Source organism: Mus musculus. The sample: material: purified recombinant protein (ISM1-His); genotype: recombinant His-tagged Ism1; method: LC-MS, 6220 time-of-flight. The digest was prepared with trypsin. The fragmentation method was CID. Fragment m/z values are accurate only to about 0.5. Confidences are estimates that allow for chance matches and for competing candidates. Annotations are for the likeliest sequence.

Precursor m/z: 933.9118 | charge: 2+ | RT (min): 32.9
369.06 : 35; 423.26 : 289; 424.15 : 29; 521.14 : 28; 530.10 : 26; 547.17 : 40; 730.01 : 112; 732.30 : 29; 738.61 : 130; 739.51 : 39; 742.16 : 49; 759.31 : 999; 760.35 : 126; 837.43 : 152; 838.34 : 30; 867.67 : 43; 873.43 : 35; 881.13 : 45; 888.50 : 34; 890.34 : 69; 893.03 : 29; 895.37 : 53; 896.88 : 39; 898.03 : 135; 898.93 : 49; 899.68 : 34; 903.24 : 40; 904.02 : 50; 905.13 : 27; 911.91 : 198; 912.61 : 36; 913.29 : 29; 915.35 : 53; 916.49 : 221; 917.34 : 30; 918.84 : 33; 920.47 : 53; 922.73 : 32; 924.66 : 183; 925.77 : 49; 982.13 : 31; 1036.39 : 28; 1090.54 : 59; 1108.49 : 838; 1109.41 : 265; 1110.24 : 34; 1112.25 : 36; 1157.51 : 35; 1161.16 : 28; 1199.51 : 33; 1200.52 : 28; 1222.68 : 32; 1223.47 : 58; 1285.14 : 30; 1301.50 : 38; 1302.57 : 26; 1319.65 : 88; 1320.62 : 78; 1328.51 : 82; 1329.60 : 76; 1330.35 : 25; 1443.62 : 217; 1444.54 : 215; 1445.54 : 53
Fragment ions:
y3 423.26
y7 837.43
y9 1108.49
y10 1223.47
b4 547.17
b6 759.31
b10 1200.52
b11 1329.60
y8-H2O 916.49
y9-H2O 1090.54
y12-H2O++ 730.01
b7-H2O 915.35
prec-H2O++ 924.66
y3 isotope 424.15
b6 isotope 760.35
y7 isotope 838.34
y8-H2O isotope 917.34
y9 isotope 1109.41
Likeliest peptide: TC[+71.0371]DRPN[+0.9840]C[+71.0371]PGIEDTFR (confidence 90%)
From protein: Isthmin-1 (Ism1, A2ATD1)
Residues: 245-259
Protein's organism: Mus musculus
Neutral mass: 1865.809 Da